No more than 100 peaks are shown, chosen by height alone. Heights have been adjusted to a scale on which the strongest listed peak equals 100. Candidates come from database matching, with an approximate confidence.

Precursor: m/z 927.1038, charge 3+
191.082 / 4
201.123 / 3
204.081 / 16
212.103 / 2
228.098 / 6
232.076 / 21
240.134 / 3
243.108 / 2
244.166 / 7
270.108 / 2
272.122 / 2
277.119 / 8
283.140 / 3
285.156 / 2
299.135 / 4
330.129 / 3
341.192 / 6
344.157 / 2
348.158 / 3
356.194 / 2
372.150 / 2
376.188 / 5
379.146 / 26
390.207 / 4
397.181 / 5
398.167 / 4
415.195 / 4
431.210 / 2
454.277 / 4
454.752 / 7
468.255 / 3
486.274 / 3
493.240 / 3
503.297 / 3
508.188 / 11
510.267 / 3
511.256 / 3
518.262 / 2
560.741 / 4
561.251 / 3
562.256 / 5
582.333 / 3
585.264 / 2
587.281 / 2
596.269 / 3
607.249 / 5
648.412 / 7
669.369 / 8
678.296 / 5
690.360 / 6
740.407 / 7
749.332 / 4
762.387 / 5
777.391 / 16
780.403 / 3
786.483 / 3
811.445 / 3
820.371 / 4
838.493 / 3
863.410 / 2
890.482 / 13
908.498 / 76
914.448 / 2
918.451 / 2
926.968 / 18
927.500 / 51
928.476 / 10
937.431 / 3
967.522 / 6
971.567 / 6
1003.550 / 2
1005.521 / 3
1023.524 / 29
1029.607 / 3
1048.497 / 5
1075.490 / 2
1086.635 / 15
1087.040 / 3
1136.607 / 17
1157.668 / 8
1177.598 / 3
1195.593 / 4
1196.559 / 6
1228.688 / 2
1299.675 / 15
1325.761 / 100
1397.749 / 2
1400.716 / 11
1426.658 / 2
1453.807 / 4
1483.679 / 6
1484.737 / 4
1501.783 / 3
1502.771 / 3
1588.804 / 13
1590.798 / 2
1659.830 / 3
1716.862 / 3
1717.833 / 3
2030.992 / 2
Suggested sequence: C(cam)AFEVAAADQGASTTYLDPAASQIGHK (99%)
Theoretical neutral mass: 2778.2919 Da | Error: -0.8 ppm | Observed mass: 2778.290 Da | Stretches of unproven order: C1-A2, D9-Q10, G25-K27
Ion assignments: 204.081 = a2 | 232.076 = b2 | 240.134 = int PAA | 277.119 = int FE | 341.192 = y3 | 344.157 = int QGAS | 348.158 = int AFE | 372.150 = int ADQG | 376.188 = int FEV | 379.146 = b3 | 454.277 = y4 | 454.752 = y9 2+ | 508.188 = b4 | 582.333 = y5 | 607.249 = b5 | 669.369 = y6 | 678.296 = b6 | 740.407 = y7 | 749.332 = b7 | 811.445 = y8 | 820.371 = b8 | 890.482 = y9-H2O | 908.498 = y9 | 914.448 = y18-NH3 2+ | 1005.521 = y10-H2O | 1023.524 = y10 | 1087.040 = y22 2+ | 1136.607 = y11 | 1299.675 = y12 | 1400.716 = y13 | 1484.737 = y14-NH3 | 1501.783 = y14 | 1588.804 = y15 | 1659.830 = y16 | 1716.862 = y17 | 2030.992 = y20

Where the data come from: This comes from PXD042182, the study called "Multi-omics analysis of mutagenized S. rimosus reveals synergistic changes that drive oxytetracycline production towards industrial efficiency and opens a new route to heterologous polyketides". Biological source: Streptomyces rimosus subsp. rimosus. The sample: material: cells. The digesting enzyme was trypsin. Which instrument? Q Exactive HF. These are deconvoluted peaks, so an ion of higher charge, the precursor included, can appear at its 1+ m/z.